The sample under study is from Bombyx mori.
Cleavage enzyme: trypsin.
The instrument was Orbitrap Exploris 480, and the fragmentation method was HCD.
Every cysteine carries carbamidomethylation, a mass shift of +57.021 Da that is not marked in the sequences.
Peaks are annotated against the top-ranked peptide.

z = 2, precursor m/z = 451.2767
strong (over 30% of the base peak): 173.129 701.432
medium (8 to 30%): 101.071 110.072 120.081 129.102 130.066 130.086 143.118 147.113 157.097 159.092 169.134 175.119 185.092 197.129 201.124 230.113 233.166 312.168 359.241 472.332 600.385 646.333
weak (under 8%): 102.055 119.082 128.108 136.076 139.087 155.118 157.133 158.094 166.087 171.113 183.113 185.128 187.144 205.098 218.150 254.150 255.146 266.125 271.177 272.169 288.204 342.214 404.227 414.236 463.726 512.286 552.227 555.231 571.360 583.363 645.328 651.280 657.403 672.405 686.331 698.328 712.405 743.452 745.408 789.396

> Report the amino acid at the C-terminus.
Arginine, symbol R.

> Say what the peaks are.
175.119 y1 +R, 288.204 y2 +L, 359.241 y3 +A, 600.385 y5 +QI, 701.432 y6 +T, 201.124 b2 +TV, 158.094 y1-NH3, 271.177 y2-NH3, 342.214 y3-NH3, 583.363 y5-NH3, 183.113 b2-H2O, 173.129 a2, 157.133 int IA-CO, 185.128 int IA, 230.113 int TQ, 414.236 int TQIA, 101.071 imm. Q

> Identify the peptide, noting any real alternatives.
TVTQIALR (99%)

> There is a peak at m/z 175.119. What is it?
It is y1 at m/z 175.119: the last residue (R), charge 1+.

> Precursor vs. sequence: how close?
Calculation gives m/z 451.2769, hence an error of -0.5 ppm.

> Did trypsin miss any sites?
No missed sites.

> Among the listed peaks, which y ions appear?
y1, y2, y3, y5 and y6.